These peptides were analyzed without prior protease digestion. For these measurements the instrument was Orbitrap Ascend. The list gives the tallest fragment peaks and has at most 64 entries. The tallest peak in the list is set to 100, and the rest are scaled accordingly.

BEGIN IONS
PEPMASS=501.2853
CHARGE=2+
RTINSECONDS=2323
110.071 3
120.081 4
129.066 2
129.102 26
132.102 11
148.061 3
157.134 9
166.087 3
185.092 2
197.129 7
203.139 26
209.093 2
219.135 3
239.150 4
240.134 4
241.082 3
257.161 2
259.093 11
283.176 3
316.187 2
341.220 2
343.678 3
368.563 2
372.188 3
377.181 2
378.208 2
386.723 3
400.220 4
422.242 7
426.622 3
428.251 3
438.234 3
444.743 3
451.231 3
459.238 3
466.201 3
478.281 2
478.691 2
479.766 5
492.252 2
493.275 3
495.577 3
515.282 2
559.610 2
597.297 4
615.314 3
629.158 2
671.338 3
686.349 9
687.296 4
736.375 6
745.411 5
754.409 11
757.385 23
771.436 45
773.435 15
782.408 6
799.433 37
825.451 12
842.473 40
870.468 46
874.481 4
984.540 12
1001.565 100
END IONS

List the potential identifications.
KQDKDAIAI
ID confidence: 0.99

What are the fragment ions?
* 132.102 = y1+
* 203.139 = y2+
* 745.411 = y7+
* 257.161 = b2+
* 372.188 = b3+
* 615.314 = b5+
* 686.349 = b6+
* 343.678 = b6++
* 799.433 = b7+
* 400.220 = b7++
* 870.468 = b8+
* 239.150 = b2-H2O+
* 240.134 = b2-NH3+
* 597.297 = b5-H2O+
* 782.408 = b7-NH3+
* 771.436 = a7+
* 842.473 = a8+
* 1001.565 = p+
* 428.251 = internal KDAI